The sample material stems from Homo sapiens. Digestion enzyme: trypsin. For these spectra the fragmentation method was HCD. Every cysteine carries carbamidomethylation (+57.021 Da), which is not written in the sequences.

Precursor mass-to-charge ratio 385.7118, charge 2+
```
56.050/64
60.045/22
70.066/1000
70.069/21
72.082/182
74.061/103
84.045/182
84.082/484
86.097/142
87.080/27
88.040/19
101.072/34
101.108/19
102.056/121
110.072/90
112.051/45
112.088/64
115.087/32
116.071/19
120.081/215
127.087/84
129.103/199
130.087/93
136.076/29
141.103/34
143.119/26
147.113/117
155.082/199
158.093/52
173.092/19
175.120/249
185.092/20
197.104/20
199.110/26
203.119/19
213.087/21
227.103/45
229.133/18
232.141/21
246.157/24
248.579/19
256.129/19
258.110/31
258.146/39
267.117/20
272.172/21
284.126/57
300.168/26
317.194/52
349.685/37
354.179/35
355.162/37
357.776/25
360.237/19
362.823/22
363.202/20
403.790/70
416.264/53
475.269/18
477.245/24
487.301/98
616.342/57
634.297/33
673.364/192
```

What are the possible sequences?
PGEAVAAR - probable, 90%

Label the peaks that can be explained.
imm P: 70.066
y1: 175.120
b2: 155.082
y7: 673.364
imm V: 72.082
imm E-18: 84.045
imm E: 102.056
y5: 487.301
a2: 127.087
imm R-17: 112.088
b3: 284.126
y6: 616.342
y4: 416.264
y1-17: 158.093
y3: 317.194
b4: 355.162
internal GEA: 258.110
y3-17: 300.168
y2: 246.157
a3: 256.129
y2-17: 229.133